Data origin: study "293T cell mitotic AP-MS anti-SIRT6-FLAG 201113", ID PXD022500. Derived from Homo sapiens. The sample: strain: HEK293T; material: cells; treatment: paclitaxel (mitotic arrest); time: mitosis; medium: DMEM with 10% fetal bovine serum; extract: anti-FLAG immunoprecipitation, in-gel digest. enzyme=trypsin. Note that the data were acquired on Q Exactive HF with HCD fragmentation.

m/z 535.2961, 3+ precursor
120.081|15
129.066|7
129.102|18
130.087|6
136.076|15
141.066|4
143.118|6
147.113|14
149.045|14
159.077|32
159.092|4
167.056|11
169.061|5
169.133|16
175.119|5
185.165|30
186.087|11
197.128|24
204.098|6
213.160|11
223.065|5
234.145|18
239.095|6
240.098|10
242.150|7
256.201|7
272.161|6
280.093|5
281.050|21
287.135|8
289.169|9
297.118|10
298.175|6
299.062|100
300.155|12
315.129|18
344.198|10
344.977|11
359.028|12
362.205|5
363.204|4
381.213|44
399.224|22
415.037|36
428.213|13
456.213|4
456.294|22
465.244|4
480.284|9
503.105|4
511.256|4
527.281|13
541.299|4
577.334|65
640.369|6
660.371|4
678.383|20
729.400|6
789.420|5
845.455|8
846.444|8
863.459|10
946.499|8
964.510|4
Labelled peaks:
147.113  y1
234.145  y2
381.213  y3
480.284  y4
577.334  y5
289.169  y5 2+
678.383  y6
863.459  y8
964.510  y9
399.224  b3
527.281  b4
640.369  b5
130.087  y1-NH3
363.204  y3-H2O
660.371  y6-H2O
789.420  y7-NH3
845.455  y8-H2O
946.499  y9-H2O
129.102  a1
272.161  internal LTG
287.135  internal TGQ
298.175  internal TPV
344.198  internal PVF
120.081  Imm-F
Candidate: [Carbamidomethyl]-VLEQLTGQTPVFSK
Match confidence: 0.60
Not ruled out: VLE[Carbamidomethyl]QLTGQTPVFSK, 0.25
Positional isomers that this scan does not fully resolve.
Protein match: Large ribosomal subunit protein uL5 (RPL11, P62913); Measured neutral mass: 1602.866 Da